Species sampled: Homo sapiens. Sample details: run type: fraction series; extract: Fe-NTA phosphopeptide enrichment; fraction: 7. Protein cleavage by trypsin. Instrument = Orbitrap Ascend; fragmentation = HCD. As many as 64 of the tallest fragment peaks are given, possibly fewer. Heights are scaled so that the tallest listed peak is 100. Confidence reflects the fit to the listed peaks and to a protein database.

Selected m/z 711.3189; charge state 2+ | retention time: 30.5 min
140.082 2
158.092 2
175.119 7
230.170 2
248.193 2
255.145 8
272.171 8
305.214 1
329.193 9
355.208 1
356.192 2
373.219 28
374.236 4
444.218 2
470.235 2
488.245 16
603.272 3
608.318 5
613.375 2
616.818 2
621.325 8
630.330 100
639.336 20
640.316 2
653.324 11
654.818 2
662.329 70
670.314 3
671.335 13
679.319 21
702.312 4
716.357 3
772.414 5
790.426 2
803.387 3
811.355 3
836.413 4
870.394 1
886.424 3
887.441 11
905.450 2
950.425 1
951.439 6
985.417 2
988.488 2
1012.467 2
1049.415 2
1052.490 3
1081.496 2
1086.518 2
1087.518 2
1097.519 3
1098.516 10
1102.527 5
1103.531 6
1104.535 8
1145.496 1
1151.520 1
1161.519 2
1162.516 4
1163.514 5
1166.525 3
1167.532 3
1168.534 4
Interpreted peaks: y1 +R (175.12), y2 +P (272.17), y3 +T (373.22), y4 +D (488.25), y5 +D (603.27), y6 +I (716.36), y7 +S (803.39), y8 +M(ox) (950.43), b6 (1049.42), y1-NH3 (158.09), y2-NH3 (255.15), y3-H2O (355.21), y3-NH3 (356.19), y4-H2O (470.24), y8-CH4SO (886.42), b5-H3PO4 (836.41), b5-CH4SO (870.39), b6-H3PO4 (951.44), b6-CH4SO (985.42), b7-H3PO4 (1052.49), a1 (444.22), precursor-H3PO4++ (662.33), precursor-CH4SO++ (679.32), precursor-H2O++ (702.31), intact tag (305.21)
Call: (tmtpro)-S(ph)M(ox)SIDDTPR [near certain]
Modifications: a TMTpro tag on the N-terminus, phosphorylation on S1 and oxidation on M2
Precursor mass error: +0.2 ppm
Explained intensity: 43%
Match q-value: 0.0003
Protein: Dedicator of cytokinesis protein 7 (DOCK7, Q96N67)
Neutral mass: 1420.623 Da
Order taken from the database: none